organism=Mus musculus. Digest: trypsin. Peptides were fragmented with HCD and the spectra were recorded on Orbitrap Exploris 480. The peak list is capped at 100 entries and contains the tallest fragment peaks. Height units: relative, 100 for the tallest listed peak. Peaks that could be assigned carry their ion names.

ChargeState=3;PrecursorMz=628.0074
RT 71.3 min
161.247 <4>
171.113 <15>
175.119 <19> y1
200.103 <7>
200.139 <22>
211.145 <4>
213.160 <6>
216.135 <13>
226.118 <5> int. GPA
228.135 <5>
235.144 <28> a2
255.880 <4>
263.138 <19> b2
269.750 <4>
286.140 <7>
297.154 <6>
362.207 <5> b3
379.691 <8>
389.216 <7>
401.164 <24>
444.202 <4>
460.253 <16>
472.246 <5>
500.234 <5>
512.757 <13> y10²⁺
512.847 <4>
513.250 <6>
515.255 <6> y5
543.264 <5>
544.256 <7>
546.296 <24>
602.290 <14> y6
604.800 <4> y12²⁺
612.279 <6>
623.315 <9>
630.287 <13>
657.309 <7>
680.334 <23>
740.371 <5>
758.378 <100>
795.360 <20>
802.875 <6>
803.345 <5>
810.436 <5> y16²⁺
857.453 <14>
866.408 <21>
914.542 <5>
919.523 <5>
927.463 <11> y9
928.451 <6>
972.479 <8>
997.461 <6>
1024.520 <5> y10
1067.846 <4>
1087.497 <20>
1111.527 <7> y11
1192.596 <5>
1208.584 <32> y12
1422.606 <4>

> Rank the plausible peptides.
VYVLAKPSPPEVSGPADR [0.99]

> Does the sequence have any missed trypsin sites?
Missed cleavages: none.